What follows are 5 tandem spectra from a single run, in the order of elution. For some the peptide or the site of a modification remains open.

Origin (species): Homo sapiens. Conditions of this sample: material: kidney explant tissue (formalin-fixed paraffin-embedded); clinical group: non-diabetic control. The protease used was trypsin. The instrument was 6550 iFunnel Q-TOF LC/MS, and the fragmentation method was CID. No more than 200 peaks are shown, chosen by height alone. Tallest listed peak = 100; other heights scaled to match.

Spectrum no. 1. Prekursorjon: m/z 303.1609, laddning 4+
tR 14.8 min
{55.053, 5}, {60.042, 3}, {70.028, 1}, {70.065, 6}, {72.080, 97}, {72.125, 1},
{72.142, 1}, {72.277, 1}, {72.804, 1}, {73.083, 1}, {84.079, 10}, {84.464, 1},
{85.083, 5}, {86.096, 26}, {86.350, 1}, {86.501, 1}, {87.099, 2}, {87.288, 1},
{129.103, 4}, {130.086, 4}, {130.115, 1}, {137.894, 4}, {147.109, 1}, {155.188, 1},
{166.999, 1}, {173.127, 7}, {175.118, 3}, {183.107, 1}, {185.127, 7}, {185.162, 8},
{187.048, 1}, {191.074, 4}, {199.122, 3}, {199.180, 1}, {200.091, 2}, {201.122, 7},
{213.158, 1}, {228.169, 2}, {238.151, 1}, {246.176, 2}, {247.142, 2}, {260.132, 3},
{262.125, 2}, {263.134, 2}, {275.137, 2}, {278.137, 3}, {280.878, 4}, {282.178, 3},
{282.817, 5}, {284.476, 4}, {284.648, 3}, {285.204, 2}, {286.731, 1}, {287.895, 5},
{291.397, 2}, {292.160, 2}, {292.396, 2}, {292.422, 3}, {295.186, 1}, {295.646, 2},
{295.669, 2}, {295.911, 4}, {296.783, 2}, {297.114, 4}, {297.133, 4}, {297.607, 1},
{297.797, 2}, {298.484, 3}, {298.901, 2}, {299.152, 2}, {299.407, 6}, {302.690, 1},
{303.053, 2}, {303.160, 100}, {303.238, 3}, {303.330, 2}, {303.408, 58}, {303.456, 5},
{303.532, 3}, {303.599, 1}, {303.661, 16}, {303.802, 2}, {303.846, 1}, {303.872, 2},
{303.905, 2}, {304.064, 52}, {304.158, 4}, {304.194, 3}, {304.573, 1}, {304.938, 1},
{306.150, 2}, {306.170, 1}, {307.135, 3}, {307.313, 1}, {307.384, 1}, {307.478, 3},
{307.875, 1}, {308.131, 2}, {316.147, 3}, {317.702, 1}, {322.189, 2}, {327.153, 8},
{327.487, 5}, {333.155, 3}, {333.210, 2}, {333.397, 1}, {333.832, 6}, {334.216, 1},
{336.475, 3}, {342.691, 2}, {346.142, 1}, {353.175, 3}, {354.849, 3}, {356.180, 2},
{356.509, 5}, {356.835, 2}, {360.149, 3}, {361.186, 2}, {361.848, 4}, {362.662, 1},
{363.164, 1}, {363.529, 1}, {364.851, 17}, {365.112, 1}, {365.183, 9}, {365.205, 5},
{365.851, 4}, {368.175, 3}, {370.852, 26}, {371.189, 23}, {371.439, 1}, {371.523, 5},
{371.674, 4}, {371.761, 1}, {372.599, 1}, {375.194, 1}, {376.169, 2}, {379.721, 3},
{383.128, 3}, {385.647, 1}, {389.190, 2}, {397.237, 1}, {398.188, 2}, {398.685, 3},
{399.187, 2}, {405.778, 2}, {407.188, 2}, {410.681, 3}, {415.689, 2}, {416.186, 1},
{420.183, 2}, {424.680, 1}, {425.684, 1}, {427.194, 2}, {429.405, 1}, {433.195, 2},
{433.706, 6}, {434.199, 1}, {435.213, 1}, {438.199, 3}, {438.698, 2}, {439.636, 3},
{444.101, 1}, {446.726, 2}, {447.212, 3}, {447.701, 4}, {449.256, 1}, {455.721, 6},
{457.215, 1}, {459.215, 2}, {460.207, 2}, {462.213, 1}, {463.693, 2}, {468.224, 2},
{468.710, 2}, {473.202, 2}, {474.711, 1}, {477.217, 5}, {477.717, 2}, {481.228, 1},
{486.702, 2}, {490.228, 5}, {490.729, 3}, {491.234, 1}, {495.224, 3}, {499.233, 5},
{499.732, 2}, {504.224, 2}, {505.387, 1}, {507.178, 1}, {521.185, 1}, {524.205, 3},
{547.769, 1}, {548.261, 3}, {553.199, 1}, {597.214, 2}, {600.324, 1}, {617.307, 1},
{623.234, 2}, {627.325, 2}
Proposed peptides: {"VLSPADKTNVK plus a calcium ion in place of two protons (+37.947 Da), site not determined": "probable"}
Interpreted peaks:
70.07	imm(P)
72.08	imm(V)
84.08	imm(K-NH3)
86.10	imm(L/I)
87.10	imm(L/I) isotope
129.10	y1-H2O
130.09	y1-NH3
173.13	int. LS-CO
185.16	a2
201.12	int. LS
213.16	b2
228.17	y2-H2O
246.18	y2
282.18	b3-H2O
295.19	y5++
298.90	prec-NH3++++
299.15	prec-NH3++++ isotope
303.16	prec++++
303.41	prec++++ isotope
333.16	y9+++
362.66	y6-H2O++
363.16	y6-H2O++ isotope
370.85	y10+++
371.19	y10+++ isotope
371.52	y10+++ 2nd isotope
371.67	y6++
397.24	b4
398.19	y7-H2O++
398.69	y7-NH3++
399.19	y7-NH3++ isotope
407.19	y7++
447.21	y8-NH3++
455.72	y8++
490.23	y9-H2O++
490.73	y9-H2O++ isotope
491.23	y9-H2O++ 2nd isotope
499.23	y9++
499.73	y9++ isotope

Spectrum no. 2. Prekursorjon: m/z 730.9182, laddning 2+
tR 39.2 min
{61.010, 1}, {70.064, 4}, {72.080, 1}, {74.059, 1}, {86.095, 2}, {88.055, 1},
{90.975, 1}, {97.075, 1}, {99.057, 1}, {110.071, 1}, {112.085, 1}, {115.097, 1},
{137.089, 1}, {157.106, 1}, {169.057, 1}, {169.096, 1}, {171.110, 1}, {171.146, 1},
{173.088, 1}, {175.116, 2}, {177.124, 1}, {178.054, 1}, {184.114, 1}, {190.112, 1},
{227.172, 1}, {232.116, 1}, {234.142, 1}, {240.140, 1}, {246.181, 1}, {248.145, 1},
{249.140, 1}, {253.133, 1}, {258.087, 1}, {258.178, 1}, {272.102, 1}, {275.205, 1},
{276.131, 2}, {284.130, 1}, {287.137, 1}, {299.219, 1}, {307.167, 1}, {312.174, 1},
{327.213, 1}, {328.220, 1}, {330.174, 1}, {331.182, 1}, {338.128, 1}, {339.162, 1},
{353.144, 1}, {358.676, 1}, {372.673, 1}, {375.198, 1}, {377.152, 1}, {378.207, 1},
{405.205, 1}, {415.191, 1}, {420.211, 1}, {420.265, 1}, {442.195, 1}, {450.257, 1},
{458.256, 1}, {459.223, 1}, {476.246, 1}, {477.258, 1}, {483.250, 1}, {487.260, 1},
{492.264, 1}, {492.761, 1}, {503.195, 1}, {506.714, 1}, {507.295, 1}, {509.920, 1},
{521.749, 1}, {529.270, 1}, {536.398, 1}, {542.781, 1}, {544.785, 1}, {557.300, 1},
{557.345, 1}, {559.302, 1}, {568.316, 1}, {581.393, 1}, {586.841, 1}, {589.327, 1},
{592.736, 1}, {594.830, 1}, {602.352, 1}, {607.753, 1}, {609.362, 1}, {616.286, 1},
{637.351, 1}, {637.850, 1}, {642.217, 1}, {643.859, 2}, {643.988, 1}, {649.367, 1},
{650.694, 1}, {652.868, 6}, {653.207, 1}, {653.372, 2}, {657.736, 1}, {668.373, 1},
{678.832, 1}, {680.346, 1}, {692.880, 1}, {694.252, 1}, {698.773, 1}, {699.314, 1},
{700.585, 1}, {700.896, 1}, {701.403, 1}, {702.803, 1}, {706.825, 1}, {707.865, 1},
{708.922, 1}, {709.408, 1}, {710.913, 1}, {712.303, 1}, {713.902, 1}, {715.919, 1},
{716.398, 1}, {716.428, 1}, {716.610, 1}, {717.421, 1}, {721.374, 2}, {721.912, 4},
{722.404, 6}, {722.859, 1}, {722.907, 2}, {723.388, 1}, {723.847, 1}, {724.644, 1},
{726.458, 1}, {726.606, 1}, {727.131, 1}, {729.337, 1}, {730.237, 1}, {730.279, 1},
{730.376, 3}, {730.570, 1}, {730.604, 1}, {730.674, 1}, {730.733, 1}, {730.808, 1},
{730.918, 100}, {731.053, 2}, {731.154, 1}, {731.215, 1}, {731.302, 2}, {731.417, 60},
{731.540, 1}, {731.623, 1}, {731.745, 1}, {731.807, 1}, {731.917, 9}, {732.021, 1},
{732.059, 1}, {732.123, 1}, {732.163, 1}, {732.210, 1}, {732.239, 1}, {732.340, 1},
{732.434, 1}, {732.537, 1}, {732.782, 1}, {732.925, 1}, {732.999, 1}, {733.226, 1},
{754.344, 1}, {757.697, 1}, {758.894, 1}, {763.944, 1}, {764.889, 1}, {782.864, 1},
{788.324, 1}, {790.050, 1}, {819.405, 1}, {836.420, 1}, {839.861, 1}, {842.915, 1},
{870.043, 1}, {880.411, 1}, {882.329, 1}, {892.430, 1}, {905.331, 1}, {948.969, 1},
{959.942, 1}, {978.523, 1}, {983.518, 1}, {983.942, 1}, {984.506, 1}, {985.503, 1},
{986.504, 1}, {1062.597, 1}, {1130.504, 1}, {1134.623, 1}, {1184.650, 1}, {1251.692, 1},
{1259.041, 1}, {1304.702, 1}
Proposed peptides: unknown

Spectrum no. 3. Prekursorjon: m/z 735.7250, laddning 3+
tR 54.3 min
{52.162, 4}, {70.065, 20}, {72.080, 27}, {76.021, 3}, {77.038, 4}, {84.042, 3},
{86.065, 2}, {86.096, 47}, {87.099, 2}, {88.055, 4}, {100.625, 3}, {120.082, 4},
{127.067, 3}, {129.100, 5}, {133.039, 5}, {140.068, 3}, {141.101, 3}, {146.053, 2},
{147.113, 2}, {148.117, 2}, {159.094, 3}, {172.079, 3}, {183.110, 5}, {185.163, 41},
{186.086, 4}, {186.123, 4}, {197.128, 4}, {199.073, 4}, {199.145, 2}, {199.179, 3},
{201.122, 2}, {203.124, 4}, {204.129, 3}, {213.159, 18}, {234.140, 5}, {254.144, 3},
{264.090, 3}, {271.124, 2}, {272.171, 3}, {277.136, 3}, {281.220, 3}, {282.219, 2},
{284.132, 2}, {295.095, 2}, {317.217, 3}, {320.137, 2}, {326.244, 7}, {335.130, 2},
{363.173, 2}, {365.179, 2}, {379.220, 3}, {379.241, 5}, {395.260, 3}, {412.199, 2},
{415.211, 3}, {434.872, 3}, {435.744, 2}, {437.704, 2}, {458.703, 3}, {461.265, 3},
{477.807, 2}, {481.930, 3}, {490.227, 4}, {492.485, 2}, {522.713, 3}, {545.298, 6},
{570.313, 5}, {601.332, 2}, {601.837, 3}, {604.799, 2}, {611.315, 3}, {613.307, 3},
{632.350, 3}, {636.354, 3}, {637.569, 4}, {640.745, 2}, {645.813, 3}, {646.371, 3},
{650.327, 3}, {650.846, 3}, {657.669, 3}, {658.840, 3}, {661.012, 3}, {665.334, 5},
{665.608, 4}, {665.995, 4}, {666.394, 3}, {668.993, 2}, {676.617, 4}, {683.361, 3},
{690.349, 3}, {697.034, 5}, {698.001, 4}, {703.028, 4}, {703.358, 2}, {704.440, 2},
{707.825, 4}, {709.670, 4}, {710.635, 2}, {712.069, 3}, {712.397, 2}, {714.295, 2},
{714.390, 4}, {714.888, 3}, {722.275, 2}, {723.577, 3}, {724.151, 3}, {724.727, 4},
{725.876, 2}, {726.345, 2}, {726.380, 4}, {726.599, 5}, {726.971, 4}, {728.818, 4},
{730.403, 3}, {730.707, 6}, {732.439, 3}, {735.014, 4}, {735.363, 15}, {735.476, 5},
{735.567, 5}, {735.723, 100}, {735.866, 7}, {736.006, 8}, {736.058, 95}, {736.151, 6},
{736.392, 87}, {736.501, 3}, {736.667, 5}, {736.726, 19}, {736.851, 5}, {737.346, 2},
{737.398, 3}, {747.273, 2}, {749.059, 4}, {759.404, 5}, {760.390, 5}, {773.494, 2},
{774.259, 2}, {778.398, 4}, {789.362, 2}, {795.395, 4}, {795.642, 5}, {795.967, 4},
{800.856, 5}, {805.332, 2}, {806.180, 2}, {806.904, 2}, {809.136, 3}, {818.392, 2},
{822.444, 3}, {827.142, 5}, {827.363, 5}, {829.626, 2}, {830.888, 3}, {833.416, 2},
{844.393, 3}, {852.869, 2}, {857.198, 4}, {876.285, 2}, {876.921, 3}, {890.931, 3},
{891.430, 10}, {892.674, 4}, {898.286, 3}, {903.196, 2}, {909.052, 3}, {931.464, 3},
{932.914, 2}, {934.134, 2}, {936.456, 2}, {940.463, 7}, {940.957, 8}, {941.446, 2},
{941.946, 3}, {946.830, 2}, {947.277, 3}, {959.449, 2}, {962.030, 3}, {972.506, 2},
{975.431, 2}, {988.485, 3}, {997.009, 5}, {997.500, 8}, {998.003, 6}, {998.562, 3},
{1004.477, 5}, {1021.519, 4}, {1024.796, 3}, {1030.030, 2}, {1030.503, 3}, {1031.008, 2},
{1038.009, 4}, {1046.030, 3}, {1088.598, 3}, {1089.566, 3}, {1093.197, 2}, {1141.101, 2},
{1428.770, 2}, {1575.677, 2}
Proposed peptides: {"VLIVSEDPELPYMRPPLSK with a sodium ion in place of a proton (+21.982 Da); the site is not settled": "possible"}
Interpreted peaks:
70.07	imm(P)
72.08	imm(V)
86.10	imm(L/I)
87.10	imm(L/I) isotope
147.11	y1
185.16	a2
213.16	b2
326.24	b3
714.39	y12++
714.89	y12++ isotope
735.72	prec+++
736.06	prec+++ isotope
736.39	prec+++ 2nd isotope
736.73	prec+++ 3rd isotope
760.39	b7-H2O
778.40	b7
890.93	y15++
931.46	y16-H2O++
940.46	y16++
940.96	y16++ isotope
988.49	y17-NH3++
997.01	y17++
1021.52	b18-NH3++
1030.03	b18++
1088.60	y9

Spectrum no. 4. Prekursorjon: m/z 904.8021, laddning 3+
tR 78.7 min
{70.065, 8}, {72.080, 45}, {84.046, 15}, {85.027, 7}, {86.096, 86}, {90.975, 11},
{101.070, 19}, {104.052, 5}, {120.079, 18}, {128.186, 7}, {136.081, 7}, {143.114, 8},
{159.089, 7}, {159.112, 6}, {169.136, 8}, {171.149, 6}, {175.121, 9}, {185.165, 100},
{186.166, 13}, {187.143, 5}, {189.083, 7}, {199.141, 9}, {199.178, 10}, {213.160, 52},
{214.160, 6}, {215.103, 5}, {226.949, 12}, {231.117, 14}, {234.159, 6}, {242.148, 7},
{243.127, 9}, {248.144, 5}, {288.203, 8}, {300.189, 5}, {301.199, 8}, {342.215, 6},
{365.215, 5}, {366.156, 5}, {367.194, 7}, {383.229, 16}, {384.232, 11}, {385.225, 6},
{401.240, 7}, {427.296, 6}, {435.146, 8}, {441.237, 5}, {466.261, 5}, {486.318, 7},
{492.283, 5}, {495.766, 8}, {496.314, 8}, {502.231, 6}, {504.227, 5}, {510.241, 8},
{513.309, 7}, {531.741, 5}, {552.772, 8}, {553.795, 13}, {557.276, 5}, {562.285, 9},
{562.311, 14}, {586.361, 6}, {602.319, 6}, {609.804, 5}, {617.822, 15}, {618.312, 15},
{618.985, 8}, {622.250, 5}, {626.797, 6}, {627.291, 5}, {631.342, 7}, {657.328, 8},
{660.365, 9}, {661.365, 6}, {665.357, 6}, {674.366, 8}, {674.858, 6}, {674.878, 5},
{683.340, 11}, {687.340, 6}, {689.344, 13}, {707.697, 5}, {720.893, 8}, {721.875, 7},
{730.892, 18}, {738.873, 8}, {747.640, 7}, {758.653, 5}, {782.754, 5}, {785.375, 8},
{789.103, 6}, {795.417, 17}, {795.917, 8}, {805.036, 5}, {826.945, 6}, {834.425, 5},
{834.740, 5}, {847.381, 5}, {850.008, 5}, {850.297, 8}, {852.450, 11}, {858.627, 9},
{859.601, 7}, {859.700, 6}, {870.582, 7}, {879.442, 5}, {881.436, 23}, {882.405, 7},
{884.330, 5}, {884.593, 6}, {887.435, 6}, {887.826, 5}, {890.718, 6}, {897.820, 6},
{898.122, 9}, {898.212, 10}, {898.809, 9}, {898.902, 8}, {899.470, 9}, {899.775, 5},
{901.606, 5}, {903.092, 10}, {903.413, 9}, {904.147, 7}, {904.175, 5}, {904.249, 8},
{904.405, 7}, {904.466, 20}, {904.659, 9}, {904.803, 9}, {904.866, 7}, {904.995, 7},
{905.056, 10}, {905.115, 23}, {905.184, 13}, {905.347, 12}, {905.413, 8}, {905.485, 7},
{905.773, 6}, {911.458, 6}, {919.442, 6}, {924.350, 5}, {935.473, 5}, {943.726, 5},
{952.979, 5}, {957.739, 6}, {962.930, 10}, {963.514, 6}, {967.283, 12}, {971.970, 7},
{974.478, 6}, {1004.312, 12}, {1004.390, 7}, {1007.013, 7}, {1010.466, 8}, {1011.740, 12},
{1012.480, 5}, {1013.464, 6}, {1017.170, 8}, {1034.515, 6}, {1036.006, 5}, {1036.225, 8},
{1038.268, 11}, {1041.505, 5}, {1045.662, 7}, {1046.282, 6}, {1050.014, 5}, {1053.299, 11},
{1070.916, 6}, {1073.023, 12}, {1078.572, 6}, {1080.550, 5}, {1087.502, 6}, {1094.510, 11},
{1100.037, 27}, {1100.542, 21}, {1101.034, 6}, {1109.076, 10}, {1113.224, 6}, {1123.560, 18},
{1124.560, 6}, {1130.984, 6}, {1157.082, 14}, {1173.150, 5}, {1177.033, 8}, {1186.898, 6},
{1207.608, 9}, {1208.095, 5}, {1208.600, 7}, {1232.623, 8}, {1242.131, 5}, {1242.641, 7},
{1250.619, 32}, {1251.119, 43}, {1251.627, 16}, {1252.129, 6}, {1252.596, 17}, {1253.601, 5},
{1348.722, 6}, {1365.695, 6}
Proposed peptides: no peptide assigned

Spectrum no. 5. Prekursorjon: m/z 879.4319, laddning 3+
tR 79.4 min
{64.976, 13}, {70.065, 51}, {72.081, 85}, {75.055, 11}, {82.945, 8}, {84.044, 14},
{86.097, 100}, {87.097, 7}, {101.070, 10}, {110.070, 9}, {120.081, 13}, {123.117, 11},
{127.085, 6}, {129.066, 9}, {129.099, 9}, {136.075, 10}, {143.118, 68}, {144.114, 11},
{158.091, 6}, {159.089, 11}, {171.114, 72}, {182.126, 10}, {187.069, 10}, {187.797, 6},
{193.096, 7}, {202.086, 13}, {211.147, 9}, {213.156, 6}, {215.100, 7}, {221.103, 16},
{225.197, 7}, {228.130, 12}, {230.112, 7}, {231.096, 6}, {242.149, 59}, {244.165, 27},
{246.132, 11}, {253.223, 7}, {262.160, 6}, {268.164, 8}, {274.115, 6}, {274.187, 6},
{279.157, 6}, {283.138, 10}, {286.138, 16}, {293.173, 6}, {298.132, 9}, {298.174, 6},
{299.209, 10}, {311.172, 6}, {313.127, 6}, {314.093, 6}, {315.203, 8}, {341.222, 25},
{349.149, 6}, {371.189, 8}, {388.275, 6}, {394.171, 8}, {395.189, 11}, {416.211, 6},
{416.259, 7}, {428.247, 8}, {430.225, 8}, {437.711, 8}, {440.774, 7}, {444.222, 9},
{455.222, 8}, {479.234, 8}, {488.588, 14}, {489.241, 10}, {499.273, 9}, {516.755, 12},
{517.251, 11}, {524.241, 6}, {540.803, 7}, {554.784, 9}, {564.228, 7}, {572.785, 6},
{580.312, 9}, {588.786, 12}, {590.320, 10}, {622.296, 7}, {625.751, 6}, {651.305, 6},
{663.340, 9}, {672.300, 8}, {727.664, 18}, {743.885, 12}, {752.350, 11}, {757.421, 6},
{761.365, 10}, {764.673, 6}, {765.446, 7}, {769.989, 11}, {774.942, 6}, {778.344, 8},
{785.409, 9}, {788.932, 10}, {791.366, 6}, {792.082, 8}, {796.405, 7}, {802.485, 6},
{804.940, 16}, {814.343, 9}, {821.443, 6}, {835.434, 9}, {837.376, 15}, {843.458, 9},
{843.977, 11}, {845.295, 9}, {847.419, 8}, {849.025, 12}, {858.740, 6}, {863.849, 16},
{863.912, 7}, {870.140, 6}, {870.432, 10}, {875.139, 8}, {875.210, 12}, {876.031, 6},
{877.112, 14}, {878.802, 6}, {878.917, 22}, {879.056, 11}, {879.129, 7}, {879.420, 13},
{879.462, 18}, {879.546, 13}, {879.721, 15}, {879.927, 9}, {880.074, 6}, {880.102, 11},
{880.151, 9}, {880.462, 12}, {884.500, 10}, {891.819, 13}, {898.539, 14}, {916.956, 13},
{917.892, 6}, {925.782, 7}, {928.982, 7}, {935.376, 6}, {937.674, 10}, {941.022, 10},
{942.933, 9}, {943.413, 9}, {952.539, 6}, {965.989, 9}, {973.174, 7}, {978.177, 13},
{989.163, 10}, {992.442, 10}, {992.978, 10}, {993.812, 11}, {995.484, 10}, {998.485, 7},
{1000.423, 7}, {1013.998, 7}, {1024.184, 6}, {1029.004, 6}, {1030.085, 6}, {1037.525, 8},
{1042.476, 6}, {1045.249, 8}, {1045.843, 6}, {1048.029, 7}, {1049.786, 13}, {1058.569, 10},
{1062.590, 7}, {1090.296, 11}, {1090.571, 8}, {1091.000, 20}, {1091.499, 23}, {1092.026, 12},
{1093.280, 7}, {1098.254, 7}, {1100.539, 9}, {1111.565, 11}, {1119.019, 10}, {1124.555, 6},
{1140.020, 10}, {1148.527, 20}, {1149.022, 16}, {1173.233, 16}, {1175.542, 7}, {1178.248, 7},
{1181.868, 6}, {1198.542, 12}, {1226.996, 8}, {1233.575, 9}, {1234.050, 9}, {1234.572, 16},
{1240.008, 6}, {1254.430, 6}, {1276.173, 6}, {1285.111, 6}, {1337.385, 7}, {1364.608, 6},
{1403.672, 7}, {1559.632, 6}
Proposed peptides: none found